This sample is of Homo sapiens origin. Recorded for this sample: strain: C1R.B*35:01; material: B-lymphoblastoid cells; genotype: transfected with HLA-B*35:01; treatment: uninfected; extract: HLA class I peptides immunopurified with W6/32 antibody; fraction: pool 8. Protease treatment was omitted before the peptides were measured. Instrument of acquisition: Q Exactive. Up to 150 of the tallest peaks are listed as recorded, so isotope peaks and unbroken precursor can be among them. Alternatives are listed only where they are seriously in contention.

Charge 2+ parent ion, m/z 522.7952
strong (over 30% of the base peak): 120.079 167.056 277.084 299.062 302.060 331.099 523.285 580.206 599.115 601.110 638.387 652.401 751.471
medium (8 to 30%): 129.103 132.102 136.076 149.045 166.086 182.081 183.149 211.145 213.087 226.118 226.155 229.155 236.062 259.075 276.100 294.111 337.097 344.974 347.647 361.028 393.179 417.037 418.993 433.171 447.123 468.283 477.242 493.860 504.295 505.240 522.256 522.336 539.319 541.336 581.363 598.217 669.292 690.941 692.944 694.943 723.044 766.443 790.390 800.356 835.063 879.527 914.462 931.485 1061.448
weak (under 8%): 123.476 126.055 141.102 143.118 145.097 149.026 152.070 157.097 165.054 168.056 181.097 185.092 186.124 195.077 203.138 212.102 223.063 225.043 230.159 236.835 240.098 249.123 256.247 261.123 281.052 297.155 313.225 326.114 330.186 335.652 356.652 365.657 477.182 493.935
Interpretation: LPKEIAVQM(+15.99)
ID confidence: 99%
Modifications: oxidation on M9
Chemical formula: C46H81N11O14S
Precursor error: +7.0 ppm
Intensity explained: 20%
Cleavages seen: 7 of 8
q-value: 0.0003
From protein: Anaphase-promoting complex subunit 1 (ANAPC1, Q9H1A4)
Neutral mass: 1043.576 Da
Marked peaks: 183.149 is a(2), 211.145 is b(2), 276.100 is y(2)-H2O, 277.084 is y(2)-NH3, 294.111 is y(2), 393.179 is y(3), 468.283 is b(4), 581.363 is b(5), 652.401 is b(6), 751.471 is b(7), 879.527 is b(8), 914.462 is y(8)-NH3, 931.485 is y(8)